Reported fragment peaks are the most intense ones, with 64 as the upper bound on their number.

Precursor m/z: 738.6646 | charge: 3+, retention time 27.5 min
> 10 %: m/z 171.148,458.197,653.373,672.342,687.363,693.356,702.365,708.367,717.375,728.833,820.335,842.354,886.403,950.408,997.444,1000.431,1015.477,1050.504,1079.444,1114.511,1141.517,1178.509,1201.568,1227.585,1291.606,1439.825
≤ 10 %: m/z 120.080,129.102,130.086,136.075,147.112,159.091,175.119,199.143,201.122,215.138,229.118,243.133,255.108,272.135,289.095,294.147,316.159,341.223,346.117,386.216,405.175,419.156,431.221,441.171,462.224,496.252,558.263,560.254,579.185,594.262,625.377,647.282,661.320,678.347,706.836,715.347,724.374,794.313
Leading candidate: VVESYGC[+57.0215]QLVEGVM[+15.9949]SHEM[+15.9949]K (prob. 99%)
Formula: C92H148N24O33S3 | Calculated monoisotopic mass: 2212.9803 Da | Share of listed intensity explained: 29% | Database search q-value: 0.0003 | Protein match: Peptidase M24 domain-containing protein (PPAR00522_LOCUS16240, A0A7S0V915) | Position in protein: 173-191 | Observed mass: 2212.972 Da | Order not shown by the fragments: E3-Q8, G12-V13, H16-E17
Annotated peaks: 1079.444 y9 | 1114.511 y10-CH4SO | 950.408 y8 | 886.403 y8-CH4SO | 1178.509 y10 | 1291.606 y11 | 171.148 a2 | 647.282 y5 | 794.313 y6 | 199.143 b2 | 560.254 y4 | 346.117 GC[+57.0215]Q internal | 136.075 imm. Y | 496.252 y4-CH4SO | 129.102 y1-H2O | 147.112 y1 | 405.175 y3-H2O | 294.147 y2 | 130.086 y1-NH3

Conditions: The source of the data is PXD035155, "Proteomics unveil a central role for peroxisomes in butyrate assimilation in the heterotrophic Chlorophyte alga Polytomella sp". Species sampled: Polytomella sp. SAG 198.80. Recorded for this sample: strain: SAG 198.80; material: cells; medium: HBP medium with butyrate (1 gC/L); time: exponential growth phase. Proteolysis was carried out with trypsin. The instrument used was Q Exactive HF.